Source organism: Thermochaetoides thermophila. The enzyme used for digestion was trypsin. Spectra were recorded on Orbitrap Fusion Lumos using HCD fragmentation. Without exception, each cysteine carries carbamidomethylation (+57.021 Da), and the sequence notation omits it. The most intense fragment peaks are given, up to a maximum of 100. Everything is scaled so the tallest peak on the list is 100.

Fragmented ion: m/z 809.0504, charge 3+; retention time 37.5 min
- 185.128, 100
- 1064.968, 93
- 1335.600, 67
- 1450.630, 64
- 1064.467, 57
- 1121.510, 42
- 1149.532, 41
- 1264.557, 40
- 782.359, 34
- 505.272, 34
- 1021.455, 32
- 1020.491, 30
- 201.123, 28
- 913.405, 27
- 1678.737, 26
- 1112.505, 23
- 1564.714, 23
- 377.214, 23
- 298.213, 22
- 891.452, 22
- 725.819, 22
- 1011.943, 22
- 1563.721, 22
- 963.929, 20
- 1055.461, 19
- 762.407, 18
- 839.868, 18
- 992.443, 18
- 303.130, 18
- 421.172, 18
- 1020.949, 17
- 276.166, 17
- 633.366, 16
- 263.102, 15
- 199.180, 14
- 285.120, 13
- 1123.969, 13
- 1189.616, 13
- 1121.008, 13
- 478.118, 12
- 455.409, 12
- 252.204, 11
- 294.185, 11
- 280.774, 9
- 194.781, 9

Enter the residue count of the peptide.
Peptide length = 22 residues.

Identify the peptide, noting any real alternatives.
AIISGGTFDLDADEEEEKQTTR, probability 0.99

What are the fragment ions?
{"185.128": "b2", "201.123": "int IS", "263.102": "int FD", "276.166": "y2", "298.213": "b3", "303.130": "int SGGT", "377.214": "y3", "421.172": "int GTFD", "505.272": "y4", "633.366": "y5", "725.819": "y12^2", "762.407": "y6", "782.359": "y13^2", "839.868": "y14^2", "891.452": "y7", "913.405": "y15^2", "963.929": "y16^2", "992.443": "y17^2", "1011.943": "y18-H2O^2", "1020.491": "y8", "1020.949": "y18^2", "1021.455": "y18^2 isotope", "1055.461": "y19-H2O^2", "1064.467": "y19^2", "1064.968": "y19^2 isotope", "1112.505": "y20-NH3^2", "1121.008": "y20^2", "1149.532": "y9", "1264.557": "y10", "1335.600": "y11", "1450.630": "y12", "1563.721": "y13", "1564.714": "y13 isotope", "1678.737": "y14"}

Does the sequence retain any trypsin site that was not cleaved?
Missed after K18; count 1.

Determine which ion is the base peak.
m/z 185.128 is due to b2, that is, the first 2 residues (AI), charge 1+.

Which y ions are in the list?
y2, y3, y4, y5, y6, y7, y8, y9, y10, y11, y12, y13, y14, y15, y16, y17, y18, y19 and y20.